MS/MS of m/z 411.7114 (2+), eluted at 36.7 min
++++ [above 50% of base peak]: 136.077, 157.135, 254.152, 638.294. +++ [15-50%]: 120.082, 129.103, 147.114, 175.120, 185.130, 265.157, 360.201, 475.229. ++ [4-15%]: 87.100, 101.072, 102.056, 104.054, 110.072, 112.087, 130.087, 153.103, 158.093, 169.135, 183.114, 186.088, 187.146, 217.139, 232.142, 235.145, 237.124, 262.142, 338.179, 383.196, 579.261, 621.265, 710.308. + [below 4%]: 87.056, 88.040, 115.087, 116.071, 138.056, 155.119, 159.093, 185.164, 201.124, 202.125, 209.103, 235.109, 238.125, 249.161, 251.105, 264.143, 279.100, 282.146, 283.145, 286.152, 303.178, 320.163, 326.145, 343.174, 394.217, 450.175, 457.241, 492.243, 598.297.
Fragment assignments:
* 175.120 = y1
* 303.178 = y2
* 360.201 = y3
* 475.229 = y4
* 638.294 = y5
* 185.130 = b2
* 158.093 = y1-NH3
* 286.152 = y2-NH3
* 343.174 = y3-NH3
* 621.265 = y5-NH3
* 157.135 = a2
* 186.088 = internal GQ
* 251.105 = internal YD-CO
* 279.100 = internal YD
* 88.040 = immonium D
* 101.072 = immonium Q
* 112.087 = immonium R-NH3
* 136.077 = immonium Y
Call: AIYDGQR
Conf.: 0.99
PTMs: none | Molecular formula: C35H55N11O12 | Calculated monoisotopic mass: 821.4032 Da | Intensity explained: 52%

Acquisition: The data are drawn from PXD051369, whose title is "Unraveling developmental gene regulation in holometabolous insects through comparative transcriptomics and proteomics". Taxon: Bombyx mori. Sample details: material: whole animal; time: egg, freshly laid (white); stage: egg. enzyme=trypsin. How were the spectra acquired? On Orbitrap Exploris 480, using HCD.